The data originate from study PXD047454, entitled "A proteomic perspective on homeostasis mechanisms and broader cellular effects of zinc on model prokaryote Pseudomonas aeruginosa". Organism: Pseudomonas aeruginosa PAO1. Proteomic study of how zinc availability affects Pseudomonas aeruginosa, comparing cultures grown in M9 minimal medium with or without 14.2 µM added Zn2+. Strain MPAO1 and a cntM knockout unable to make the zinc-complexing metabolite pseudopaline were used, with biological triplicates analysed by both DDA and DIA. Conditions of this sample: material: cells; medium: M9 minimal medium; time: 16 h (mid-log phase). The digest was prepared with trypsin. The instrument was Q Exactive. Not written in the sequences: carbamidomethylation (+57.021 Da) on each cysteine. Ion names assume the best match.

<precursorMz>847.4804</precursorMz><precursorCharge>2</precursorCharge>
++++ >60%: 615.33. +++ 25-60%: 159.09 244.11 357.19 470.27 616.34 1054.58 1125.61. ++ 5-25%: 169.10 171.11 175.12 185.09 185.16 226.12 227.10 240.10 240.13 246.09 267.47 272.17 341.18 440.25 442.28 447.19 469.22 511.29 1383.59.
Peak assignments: {"159.09": "imm. W", "169.10": "internal-AP", "171.11": "b2", "227.10": "internal-PE", "244.11": "internal-GW", "341.18": "internal-APTA", "357.19": "b3", "440.25": "internal-PTAAV", "442.28": "a4", "470.27": "b4", "615.33": "y5", "1054.58": "y10", "1125.61": "y11"}
Proposed sequence: LGWLVAPTAAVPELEK
Chance of being right: 0.90
Molecular formula: C80H128N18O22 | Theoretical neutral mass: 1692.9451 Da | Precursor error: +0.7 ppm | Bonds covered: 6 of 15 | Taxon: Pseudomonas aeruginosa | Measured neutral mass: 1692.946 Da | Stretches of unproven order: L1-G2, P7-V11, P12-K16